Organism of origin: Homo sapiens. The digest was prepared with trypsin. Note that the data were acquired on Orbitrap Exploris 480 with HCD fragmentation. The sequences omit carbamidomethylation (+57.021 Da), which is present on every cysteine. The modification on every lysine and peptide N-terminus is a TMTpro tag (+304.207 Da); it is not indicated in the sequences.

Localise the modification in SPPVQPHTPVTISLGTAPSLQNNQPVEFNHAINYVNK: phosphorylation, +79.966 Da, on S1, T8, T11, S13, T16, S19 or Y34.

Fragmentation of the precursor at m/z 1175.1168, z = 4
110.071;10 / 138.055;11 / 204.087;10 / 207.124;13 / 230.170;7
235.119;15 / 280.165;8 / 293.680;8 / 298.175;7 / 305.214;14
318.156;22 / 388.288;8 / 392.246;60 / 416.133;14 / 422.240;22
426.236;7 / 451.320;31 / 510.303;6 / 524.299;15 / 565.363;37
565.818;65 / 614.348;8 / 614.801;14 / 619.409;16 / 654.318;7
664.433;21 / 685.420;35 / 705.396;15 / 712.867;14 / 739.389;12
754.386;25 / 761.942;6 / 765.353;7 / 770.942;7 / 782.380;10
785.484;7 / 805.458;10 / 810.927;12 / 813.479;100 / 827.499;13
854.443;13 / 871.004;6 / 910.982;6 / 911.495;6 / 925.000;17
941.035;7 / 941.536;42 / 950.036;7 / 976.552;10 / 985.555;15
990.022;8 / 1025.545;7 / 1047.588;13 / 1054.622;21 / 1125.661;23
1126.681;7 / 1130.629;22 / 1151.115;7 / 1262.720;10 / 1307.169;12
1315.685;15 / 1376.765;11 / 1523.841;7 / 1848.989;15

The modified residue is T8: SPPVQPHT[+79.9663]PVTISLGTAPSLQNNQPVEFNHAINYVNK. Compatible with b8^2+ at 614.801 and b10^2+ at 712.867: T8. Not compatible: T11. Judged by b8^2+ at 614.801 and b10^2+ at 712.867, the fit is to T8 and not to S13. Modification at T8 explains b1 at 392.246, b4 at 685.420 and b5 at 813.479; modification at S1 does not.

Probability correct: 99%
Assignments: 110.07 [imm(H)] | 207.12 [PH-28 internal] | 235.12 [PH internal] | 280.17 [PVT-18 internal] | 298.18 [PVT internal] | 305.21 [intact tag] | 392.25 [b1] | 416.13 [PHT[+79.9663] internal] | 422.24 [PPVQ internal] | 426.24 [PSLQ internal] | 451.32 [y1] | 524.30 [b7^2+] | 565.36 [y2] | 565.82 [b8-98^2+] | 614.35 [b9-98^2+] | 614.80 [b8^2+] | 654.32 [PSLQNN internal] | 664.43 [y3] | 685.42 [b4] | 712.87 [b10^2+] | 754.39 [b11-18^2+] | 770.94 [b12-98^2+] | 785.48 [a5] | 810.93 [b12-18^2+] | 813.48 [b5] | 827.50 [y4] | 854.44 [b13-18^2+] | 871.00 [b14-98^2+] | 910.98 [b14-18^2+] | 925.00 [y13^2+] | 941.54 [y5] | 950.04 [b16-98^2+] | 985.56 [b17-98^2+] | 990.02 [b16-18^2+] | 1025.55 [b17-18^2+] | 1047.59 [b7] | 1054.62 [y6] | 1125.66 [y7] | 1130.63 [b8-98] | 1262.72 [y8] | 1307.17 [y20-17^2+] | 1315.69 [y20^2+] | 1376.77 [y9] | 1523.84 [y10] | 1848.99 [y13]